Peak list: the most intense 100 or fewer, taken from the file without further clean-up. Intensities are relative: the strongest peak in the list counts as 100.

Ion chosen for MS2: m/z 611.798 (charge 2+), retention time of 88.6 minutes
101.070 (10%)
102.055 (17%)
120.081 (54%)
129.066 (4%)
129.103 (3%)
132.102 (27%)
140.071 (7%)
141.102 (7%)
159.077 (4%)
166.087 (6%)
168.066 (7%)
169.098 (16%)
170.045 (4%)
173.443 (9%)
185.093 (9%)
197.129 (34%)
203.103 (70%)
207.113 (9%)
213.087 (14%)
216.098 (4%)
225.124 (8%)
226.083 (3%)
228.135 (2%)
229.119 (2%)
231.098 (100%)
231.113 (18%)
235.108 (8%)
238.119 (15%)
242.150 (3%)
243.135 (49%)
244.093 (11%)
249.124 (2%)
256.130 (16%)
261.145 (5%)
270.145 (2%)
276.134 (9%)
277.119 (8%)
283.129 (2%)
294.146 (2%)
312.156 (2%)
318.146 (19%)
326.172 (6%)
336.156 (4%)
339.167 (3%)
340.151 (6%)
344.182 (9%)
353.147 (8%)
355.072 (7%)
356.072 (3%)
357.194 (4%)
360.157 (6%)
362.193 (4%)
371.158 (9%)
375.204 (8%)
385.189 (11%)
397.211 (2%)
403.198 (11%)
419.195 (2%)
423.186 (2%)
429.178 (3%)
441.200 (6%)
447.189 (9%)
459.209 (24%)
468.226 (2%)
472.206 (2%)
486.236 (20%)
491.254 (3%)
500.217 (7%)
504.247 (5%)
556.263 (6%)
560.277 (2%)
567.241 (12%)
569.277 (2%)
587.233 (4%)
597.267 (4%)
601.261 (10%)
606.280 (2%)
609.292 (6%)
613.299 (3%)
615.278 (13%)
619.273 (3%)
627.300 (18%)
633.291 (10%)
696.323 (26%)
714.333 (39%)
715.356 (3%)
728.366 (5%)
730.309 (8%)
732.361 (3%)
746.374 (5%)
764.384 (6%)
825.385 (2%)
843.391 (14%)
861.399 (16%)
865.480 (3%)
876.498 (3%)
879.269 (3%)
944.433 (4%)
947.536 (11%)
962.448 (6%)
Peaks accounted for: 132.102 -> y1 +I, 261.145 -> y2 +E, 362.193 -> y3 +T, 764.384 -> y7, 231.098 -> b2 +TE, 344.182 -> b3 +L, 459.209 -> b4 +D, 556.263 -> b5 +P, 627.300 -> b6 +A, 714.333 -> b7 +S, 861.399 -> b8 +F, 962.448 -> b9 +T, 243.135 -> y2-H2O, 491.254 -> y4-H2O, 746.374 -> y7-H2O, 213.087 -> b2-H2O, 326.172 -> b3-H2O, 441.200 -> b4-H2O, 609.292 -> b6-H2O, 696.323 -> b7-H2O, 843.391 -> b8-H2O, 944.433 -> b9-H2O, 203.103 -> a2, 141.102 -> int(PA-CO), 159.077 -> int(AS), 169.098 -> int(PA), 207.113 -> int(SF-CO), 229.119 -> int(LD), 231.113 -> int(FT-H2O), 235.108 -> int(SF), 238.119 -> int(PAS-H2O), 249.124 -> int(FT), 256.130 -> int(PAS), 318.146 -> int(SFT-H2O), 336.156 -> int(SFT), 371.158 -> int(DPAS), 397.211 -> int(LDPA), 403.198 -> int(PASF), 504.247 -> int(PASFT), 633.291 -> int(PASFTE), 102.055 -> immonium E, 120.081 -> immonium F
Peptide: TELDPASFTEI
How sure: secure, 99%
PTMs: none; Calculated monoisotopic mass: 1221.5765 Da; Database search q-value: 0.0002; Source protein: Ubiquitin carboxyl-terminal hydrolase 37 (USP37, Q86T82); Position in protein: 764-774; Precursor neutral mass: 1221.581 Da

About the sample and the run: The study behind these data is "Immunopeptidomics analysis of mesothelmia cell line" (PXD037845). The origin of the sample is Homo sapiens. The experiment did not involve protease digestion of the sample. Tandem mass spectra were obtained on Orbitrap Fusion.